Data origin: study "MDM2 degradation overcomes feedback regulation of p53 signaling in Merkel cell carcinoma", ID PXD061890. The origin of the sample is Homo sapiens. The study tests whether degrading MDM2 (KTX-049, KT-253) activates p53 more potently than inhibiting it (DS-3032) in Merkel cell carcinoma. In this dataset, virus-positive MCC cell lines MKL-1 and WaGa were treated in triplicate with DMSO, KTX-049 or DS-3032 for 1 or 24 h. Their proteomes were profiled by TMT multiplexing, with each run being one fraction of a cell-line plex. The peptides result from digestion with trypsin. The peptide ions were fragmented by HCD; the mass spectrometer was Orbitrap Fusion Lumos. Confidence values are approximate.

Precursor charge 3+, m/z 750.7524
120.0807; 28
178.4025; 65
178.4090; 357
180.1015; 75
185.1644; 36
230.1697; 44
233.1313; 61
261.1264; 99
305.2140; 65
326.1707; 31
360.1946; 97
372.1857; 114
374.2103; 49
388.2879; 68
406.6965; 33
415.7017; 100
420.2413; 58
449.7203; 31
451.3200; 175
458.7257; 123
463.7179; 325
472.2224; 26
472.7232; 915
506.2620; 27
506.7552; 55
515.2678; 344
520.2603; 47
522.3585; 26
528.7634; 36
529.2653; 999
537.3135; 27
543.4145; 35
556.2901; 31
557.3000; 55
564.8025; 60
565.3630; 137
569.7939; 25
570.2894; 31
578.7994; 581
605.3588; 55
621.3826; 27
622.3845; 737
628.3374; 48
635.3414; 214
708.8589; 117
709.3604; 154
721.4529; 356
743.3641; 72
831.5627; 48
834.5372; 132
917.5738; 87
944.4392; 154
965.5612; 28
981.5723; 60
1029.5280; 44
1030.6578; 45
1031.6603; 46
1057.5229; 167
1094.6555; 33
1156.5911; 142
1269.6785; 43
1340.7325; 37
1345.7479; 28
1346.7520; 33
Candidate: (tmtpro)-DHADSNIVIM(ox)LVGNK(tmtpro)
ID confidence: 99%
PTMs: a TMTpro tag on the N-terminus, oxidation on M10 and a TMTpro tag on K15 | Calculated monoisotopic mass: 2249.2335 Da | Mass error: +0.8 ppm | Bonds covered: 14 of 14 | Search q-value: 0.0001 | Neutral mass: 2249.235 Da
Interpreted peaks:
- 233.1313: internal-IM(ox)-CO
- 261.1264: internal-IM(ox)
- 305.2140: whole tag
- 360.1946: internal-VIM(ox)
- 372.1857: b4²⁺
- 374.2103: internal-IM(ox)L
- 406.6965: b5-H2O²⁺
- 415.7017: b5²⁺
- 420.2413: b1
- 451.3200: y1
- 463.7179: b6-H2O²⁺
- 472.7232: b6²⁺
- 520.2603: b7-H2O²⁺
- 529.2653: b7²⁺
- 557.3000: b2
- 565.3630: y2
- 569.7939: b8-H2O²⁺
- 570.2894: b8-NH3²⁺
- 578.7994: b8²⁺
- 605.3588: y3-NH3
- 622.3845: y3
- 628.3374: b3
- 635.3414: b9²⁺
- 708.8589: b10²⁺
- 709.3604: b10²⁺ isotope
- 721.4529: y4
- 743.3641: b4
- 834.5372: y5
- 917.5738: y6-CH4SO
- 944.4392: b6
- 981.5723: y6
- 1029.5280: a7
- 1030.6578: y7-CH4SO
- 1031.6603: y7-CH4SO isotope
- 1057.5229: b7
- 1094.6555: y7
- 1156.5911: b8
- 1269.6785: b9